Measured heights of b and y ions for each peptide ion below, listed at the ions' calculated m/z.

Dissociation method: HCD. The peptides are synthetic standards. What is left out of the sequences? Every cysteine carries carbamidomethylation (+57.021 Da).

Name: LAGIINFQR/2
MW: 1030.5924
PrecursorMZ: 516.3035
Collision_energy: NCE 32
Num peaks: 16
175.1190 432 y1
185.1284 426 b2
242.1499 605 b3
303.1775 96 y2
339.1901 21 y5++
355.2340 138 b4
424.2429 30 y7++
450.2459 112 y3
459.7614 13 y8++
564.2889 333 y4
582.3610 5 b6
677.3729 751 y5
729.4294 7 b7
790.4570 117 y6
847.4785 999 y7
918.5156 353 y8

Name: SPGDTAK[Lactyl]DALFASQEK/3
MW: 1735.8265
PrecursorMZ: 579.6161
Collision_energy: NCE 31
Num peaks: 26
147.1128 288 y1
185.0921 37 b2
246.1266 10 y4++
276.1554 364 y2
281.6452 11 y5++
355.1794 86 y6++
357.1405 84 b4
365.1743 129 b7++
404.2140 50 y3
422.6878 236 b8++
458.1881 147 b5
491.2460 373 y4
514.7484 31 b10++
529.2253 78 b6
562.2831 966 y5
709.3515 999 y6
729.3414 70 b7
748.3674 4 y13++
822.4356 242 y7
844.3683 385 b8
893.4727 47 y8
915.4054 213 b9
1008.4996 102 y9
1028.4895 116 b10
1208.6157 8 y10
1333.6271 3 b13

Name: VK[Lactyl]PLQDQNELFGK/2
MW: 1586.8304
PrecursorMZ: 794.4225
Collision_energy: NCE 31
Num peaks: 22
147.1128 145 y1
204.1343 191 y2
300.1918 768 b2
351.2027 217 y3
397.2445 33 b3
441.2400 10 b7++
464.2867 66 y4
510.3286 4 b4
539.7618 48 y9++
562.7828 13 b9++
593.3293 48 y5
596.3038 54 y10++
644.8303 425 y11++
707.3723 97 y6
744.8883 93 y12++
753.4141 7 b6
835.4308 84 y7
950.4578 231 y8
1078.5164 233 y9
1124.5582 14 b9
1191.6005 103 y10
1288.6532 999 y11

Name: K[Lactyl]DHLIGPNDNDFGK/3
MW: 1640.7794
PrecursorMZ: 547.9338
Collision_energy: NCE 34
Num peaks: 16
147.1128 447 y1
204.1343 361 y2
316.1503 49 b2
351.2027 381 y3
453.2092 999 b3
453.7012 194 y8++
466.2296 92 y4
482.2120 36 y9++
566.2933 649 b4
580.2725 200 y5
679.3774 255 b5
695.2995 229 y6
736.3988 606 b6
809.3424 333 y7
906.3952 88 y8
963.4166 135 y9

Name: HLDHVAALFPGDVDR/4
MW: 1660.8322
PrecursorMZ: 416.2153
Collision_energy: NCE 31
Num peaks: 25
175.1190 999 y1
225.1187 11 b6+++
251.1503 58 b2
252.1217 18 b4++
252.6243 17 y4++
290.1459 156 y2
301.6559 424 b5++
329.6614 340 y6++
337.1745 455 b6++
366.1772 27 b3
372.6930 859 b7++
389.2143 184 y3
403.1956 21 y7++
429.2350 212 b8++
502.7693 66 b9++
503.2361 161 b4
504.2412 214 y4
561.2627 353 y5
579.8063 21 b11++
658.3155 254 y6
673.3416 27 b6
744.3675 199 b14++
744.3787 199 b7
857.4628 188 b8
989.5051 10 y9

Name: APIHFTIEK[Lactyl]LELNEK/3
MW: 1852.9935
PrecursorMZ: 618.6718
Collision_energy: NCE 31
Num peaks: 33
147.1128 219 y1
169.0972 82 b2
252.1448 18 y4++
276.1554 193 y2
282.1812 5 b3
283.6579 30 b5++
334.1818 63 b6++
373.2082 36 y6++
390.1983 382 y3
390.7238 19 b7++
419.2401 178 b4
455.2451 140 b8++
473.2662 160 y7++
503.2824 595 y4
537.7875 29 y8++
555.3031 162 b9++
566.3085 197 b5
594.3295 54 y9++
611.8452 3 b10++
632.3250 929 y5
667.3562 447 b6
745.4091 999 y6
780.4403 202 b7
854.4512 3 b14++
891.9855 3 y14++
909.4828 473 b8
945.5251 308 y7
1074.5677 230 y8
1109.5990 244 b9
1187.6519 16 y9
1288.6995 9 y10
1351.7256 11 b11
1435.7679 15 y11

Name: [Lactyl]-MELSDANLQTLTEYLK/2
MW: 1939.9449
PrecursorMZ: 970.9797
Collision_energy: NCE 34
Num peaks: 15
147.1128 410 y1
260.1969 449 y2
423.2602 621 y3
446.1956 46 b3
552.3028 441 y4
653.3505 972 y5
766.4345 466 y6
867.4822 844 y7
995.5408 713 y8
1108.6249 524 y9
1222.6677 693 y10
1293.7048 522 y11
1408.7318 480 y12
1495.7639 999 y13
1608.8479 112 y14

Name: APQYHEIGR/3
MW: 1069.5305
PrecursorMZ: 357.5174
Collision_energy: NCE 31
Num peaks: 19
169.0972 120 b2
175.1190 163 y1
232.1404 410 y2
237.6372 16 y4++
297.1557 39 b3
299.1426 2 b5++
306.1666 474 y5++
345.2245 699 y3
363.6639 14 b6++
387.6983 439 y6++
451.7276 268 y7++
460.2191 30 b4
474.2671 909 y4
500.2540 999 y8++
597.2780 5 b5
611.3260 533 y5
726.3206 3 b6
774.3893 687 y6
902.4479 77 y7

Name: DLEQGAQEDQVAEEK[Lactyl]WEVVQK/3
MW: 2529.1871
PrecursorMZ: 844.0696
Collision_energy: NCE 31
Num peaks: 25
147.1128 999 y1
229.1183 607 b2
275.1714 518 y2
358.1609 344 b3
374.2398 744 y3
473.3082 379 y4
486.2195 163 b4
543.2409 81 b5
559.2980 153 y8++
602.3508 350 y5
614.2780 364 b6
742.3366 133 b7
788.4301 668 y6
871.3792 175 b8
871.8894 9 b15++
986.4061 125 b9
988.5462 340 y7
1114.4647 154 b10
1117.5887 226 y8
1213.5331 131 b11
1246.6313 197 y9
1284.5702 45 b12
1317.6685 432 y10
1416.7369 68 y11
1659.8224 34 y13

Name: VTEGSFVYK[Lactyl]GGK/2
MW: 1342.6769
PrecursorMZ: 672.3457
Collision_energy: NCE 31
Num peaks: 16
147.1128 291 y1
201.1234 882 b2
204.1343 224 y2
261.1557 269 y3
330.1660 556 b3
362.2054 44 y6++
387.1874 18 b4
461.2718 464 y4
572.2877 48 y10++
624.3351 697 y5
720.3563 76 b7
723.4036 625 y6
870.4720 423 y7
883.4196 253 b8
1014.5255 999 y9
1143.5681 438 y10

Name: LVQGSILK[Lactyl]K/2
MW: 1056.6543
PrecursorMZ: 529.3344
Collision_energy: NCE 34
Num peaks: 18
147.1128 187 y1
213.1598 462 b2
287.2021 12 y4++
330.7182 11 y5++
341.2183 80 b3
347.2289 825 y2
359.2289 7 y6++
398.2398 19 b4
423.2582 65 y7++
460.3130 726 y3
472.7924 19 y8++
485.2718 15 b5
573.3970 143 y4
598.3559 9 b6
660.4291 183 y5
717.4505 999 y6
845.5091 722 y7
944.5775 153 y8

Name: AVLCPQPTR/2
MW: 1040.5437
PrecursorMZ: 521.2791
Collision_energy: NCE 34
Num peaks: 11
171.1128 258 b2
175.1190 43 y1
284.1969 97 b3
299.6690 97 y5++
373.2194 145 y3
379.6843 71 y6++
444.2275 14 b4
501.2780 29 y4
598.3307 999 y5
758.3614 372 y6
871.4454 400 y7